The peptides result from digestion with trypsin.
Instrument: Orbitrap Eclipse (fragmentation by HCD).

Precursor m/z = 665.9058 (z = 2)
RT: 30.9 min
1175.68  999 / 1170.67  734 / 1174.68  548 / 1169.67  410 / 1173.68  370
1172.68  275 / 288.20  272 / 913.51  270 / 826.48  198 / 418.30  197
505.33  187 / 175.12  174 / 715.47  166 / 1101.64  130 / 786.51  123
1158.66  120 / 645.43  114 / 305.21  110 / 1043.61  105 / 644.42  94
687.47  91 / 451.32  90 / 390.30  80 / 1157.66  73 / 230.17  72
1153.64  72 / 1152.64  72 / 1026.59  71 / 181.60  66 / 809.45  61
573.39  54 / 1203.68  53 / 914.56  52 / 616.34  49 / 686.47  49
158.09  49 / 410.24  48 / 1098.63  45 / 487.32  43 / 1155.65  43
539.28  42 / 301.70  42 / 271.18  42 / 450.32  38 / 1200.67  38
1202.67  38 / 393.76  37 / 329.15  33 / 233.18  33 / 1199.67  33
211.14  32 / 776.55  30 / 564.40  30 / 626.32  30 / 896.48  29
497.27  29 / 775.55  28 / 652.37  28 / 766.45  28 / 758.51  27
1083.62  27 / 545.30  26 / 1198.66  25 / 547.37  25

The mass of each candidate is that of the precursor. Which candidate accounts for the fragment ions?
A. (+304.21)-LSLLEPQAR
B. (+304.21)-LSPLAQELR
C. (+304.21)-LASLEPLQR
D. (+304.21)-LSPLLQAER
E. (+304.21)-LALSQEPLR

Option: B; peptide: (+304.21)-LSPLAQELR.

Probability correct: 0.99
What each peak is:
158.09	y1-NH3
175.12	y1
271.18	y2-NH3
288.20	y2
305.21	cleaved tag
329.15	int. AQE
390.30	a1
410.24	int. PLAQ
418.30	b1
487.32	b2-H2O
505.33	b2
539.28	int. PLAQE
545.30	y4
616.34	y5
652.37	int. PLAQEL
687.47	a4
715.47	b4
758.51	a5
786.51	b5
809.45	y7-NH3
826.48	y7
896.48	y8-NH3
913.51	y8
914.56	b6
1043.61	b7